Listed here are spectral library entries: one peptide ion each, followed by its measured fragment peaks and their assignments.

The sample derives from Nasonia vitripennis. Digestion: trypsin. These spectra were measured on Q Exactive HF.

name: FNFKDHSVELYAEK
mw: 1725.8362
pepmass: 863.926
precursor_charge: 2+
masses: [120.081,129.102,130.086,136.076,138.055,147.113,175.118,201.086,204.086,207.113,215.139,217.097,226.119,234.123,234.146,235.108,240.134,244.165,245.092,251.149,258.145,262.118,276.156,347.192,364.155,373.187,391.192,409.185,479.225,510.255,537.279,552.758,586.786,595.303,595.797,599.863,609.304,623.339,634.297,652.309,659.835,660.824,676.832,681.319,690.833,717.842,724.357,724.871,726.352,729.354,733.367,752.381,761.371,773.368,781.884,789.366,790.383,795.874,800.390,843.400,844.384,845.420,846.402,851.448,854.918,855.415,876.409,877.397,915.418,929.444,930.423,938.481,947.461,957.451,972.476,975.474,1037.519,1043.514,1044.473,1057.530,1075.541,1086.490,1104.511,1119.541,1172.559,1189.589,1190.569,1199.571,1200.575,1217.589,1303.653,1304.634,1318.659,1352.657,1363.655,1380.655,1434.677,1451.701,1465.722,1580.743]
heights: [473,853,279,202,33,549,57,79,60,51,31,125,33,133,47,70,188,96,152,71,470,999,336,688,71,84,66,203,30,533,56,198,32,33,80,99,205,324,161,312,180,53,71,118,144,52,60,32,148,61,424,221,132,65,128,236,281,116,82,59,105,78,150,188,319,451,95,57,66,82,65,427,56,106,77,179,55,75,83,57,549,56,250,75,123,56,728,63,80,316,56,54,244,56,59,266,52,248,89,186]
assignment: ["immonium F","y1-H2O","y1-NH3","immonium Y",null,"y1",null,"int AE",null,"int YA-CO",null,null,null,"a2",null,"int YA",null,null,"b2-NH3",null,"y2-H2O","b2","y2","y3",null,null,null,"b3",null,"y4","b4","b9++","y10-H2O++",null,null,null,"b10++","y5","b5-H2O","b5","y11++",null,null,null,"b11++","b12-NH3++","y12-H2O++",null,"b12++",null,"y12++","y6","a6",null,"y13-NH3++","b6","y13++",null,null,null,null,null,null,"y7","precursor-H2O++","precursor-NH3++",null,null,null,null,null,"y8",null,"b8-H2O",null,"b8",null,null,null,"y9-H2O","y9","b9-H2O","b9",null,"y10-H2O",null,"y10","b10-H2O","b10-NH3","b10",null,null,"y11","a11",null,"b11","b12-NH3","b12","y12","b13"]
Estimated confidence: near certain

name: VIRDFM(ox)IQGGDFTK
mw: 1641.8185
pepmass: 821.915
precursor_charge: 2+
masses: [120.081,129.102,130.086,136.075,138.055,147.112,169.096,169.133,171.076,171.113,173.127,175.118,183.149,185.164,187.071,197.128,199.069,201.122,211.143,213.159,215.139,216.095,226.154,230.148,240.133,242.148,243.134,248.160,249.122,249.159,301.184,311.170,357.175,369.261,395.226,398.239,401.213,484.286,510.258,567.275,603.355,624.292,734.363,749.363,752.349,757.406,758.402,760.392,772.394,778.385,780.909,781.398,789.916,803.385,812.903,813.417,814.399,835.402,863.475,865.429,891.462,971.508,993.469,1019.519,1052.545,1095.549,1125.526,1184.612,1185.601,1215.655,1248.622,1249.596,1284.623,1331.674,1395.675,1396.672,1496.707]
heights: [149,370,106,119,18,201,22,19,24,17,17,61,20,63,18,24,19,30,18,22,19,28,19,36,33,28,23,164,19,20,19,20,18,20,102,141,19,23,21,18,27,79,22,67,29,21,28,21,31,36,29,34,999,22,88,143,33,24,27,32,26,69,29,75,24,23,29,129,62,23,131,87,23,28,31,34,29]
assignment: ["immonium F","y1-H2O","y1-NH3",null,null,"y1",null,null,null,null,null,null,null,"a2",null,null,null,null,null,"b2",null,null,null,"y2-H2O",null,null,null,"y2",null,null,null,null,null,"b3","y3",null,null,"b4","y4","y5",null,"y6",null,null,"y7",null,null,"b6-H2O","y13++","b6",null,null,"precursor-CH4SO++",null,"precursor-H2O++","precursor-NH3++",null,null,"a7","y8","b7",null,null,"b8",null,"y10-CH4SO",null,null,null,null,"b11",null,null,"b12-CH4SO","b12","b12 isotope","b13"]
Estimated confidence: near certain